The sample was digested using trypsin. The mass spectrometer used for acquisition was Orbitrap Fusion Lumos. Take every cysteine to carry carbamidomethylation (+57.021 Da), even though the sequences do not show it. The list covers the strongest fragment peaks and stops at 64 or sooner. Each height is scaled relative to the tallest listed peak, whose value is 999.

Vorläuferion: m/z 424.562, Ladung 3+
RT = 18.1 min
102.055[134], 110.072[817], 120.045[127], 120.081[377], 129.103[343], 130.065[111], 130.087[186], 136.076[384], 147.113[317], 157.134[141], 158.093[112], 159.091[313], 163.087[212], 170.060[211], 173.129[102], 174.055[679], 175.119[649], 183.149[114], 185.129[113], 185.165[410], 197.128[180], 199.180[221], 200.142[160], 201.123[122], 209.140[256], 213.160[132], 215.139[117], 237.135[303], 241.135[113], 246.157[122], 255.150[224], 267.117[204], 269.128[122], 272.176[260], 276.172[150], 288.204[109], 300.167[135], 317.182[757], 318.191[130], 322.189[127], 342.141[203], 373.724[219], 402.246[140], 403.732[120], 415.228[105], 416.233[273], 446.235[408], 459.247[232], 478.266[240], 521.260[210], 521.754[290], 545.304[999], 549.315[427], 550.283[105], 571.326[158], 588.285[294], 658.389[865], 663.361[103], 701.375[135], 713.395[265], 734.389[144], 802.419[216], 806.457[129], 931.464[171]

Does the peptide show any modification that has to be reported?
No, nothing to report.

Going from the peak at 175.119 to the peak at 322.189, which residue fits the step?
Between the peaks lies a gap of 147.070, matching phenylalanine (F), for which the residue mass is 147.068.

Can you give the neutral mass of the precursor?
1270.664 Da, i.e. (m/z − 1.00728) × 3.

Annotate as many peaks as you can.
175.119 -> y1; 322.189 -> y2; 459.247 -> y3; 588.285 -> y4; 701.375 -> y5; 802.419 -> y6; 931.464 -> y7; 213.160 -> b2; 158.093 -> y1-NH3; 521.260 -> y8-H2O++; 521.754 -> y8-NH3++; 185.165 -> a2; 102.055 -> immonium E; 110.072 -> immonium H; 120.081 -> immonium F

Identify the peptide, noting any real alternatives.
  VLQETIEHFR	confident

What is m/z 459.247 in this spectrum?
Assignment for m/z 459.247: y3, i.e. the last 3 residues (HFR), charge 1+.

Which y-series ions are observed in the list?
y1, y2, y3, y4, y5, y6 and y7.

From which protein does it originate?
Flagellar biosynthesis protein FlhF (VC_2068, Q9KQD2), residues 407 to 416.